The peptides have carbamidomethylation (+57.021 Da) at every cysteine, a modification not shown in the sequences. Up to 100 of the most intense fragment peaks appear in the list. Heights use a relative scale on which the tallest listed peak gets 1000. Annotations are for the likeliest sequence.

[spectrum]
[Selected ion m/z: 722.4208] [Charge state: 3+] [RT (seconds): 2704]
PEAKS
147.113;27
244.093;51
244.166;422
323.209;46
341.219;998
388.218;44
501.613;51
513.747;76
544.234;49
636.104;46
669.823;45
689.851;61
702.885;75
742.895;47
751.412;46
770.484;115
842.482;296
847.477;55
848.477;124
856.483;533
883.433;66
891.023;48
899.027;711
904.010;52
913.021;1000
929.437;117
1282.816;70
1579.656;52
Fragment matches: [(147.11, "y1+"), (244.17, "y2+"), (323.21, "y3-H2O+"), (341.22, "y3+"), (544.23, "b4+"), (702.89, "b12++"), (742.90, "b13-NH3++"), (751.41, "b13++"), (847.48, "b15-H2O++"), (856.48, "b15++"), (904.01, "b16-H2O++"), (913.02, "b16++")]
First choice: EEERPKPSRPVVPPLIPPK (good, 90%)
Modifications: none | Explained intensity: 63% | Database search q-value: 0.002 | Taxon: Mus musculus | Neutral mass: 2164.241 Da | Order taken from the database: E1-R4, P5-V12, P14-L15

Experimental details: The sample under study is from Mus musculus. The study examines homozygous knock-in mice carrying the myofibrillar myopathy-associated filamin C p.W2711X truncation to uncover mechanisms of sarcomeric lesion formation. Type I and type II fibers were laser-microdissected from soleus muscle of homozygous and wild-type mice and compared by label-free spectral-counting proteomics. Laser microdissection of type I and II soleus fiber sarcoplasm; formic acid lysis, reduction/alkylation, tryptic digestion; ~200 ng peptides on UltiMate 3000 nano LC coupled to Q Exactive, label-free DDA; Mascot search, spectral counting. Conditions of this sample: material: soleus muscle fiber sarcoplasm, laser-microdissected; extract: tryptic digest. The digestion used trypsin. For these measurements the instrument was Q Exactive.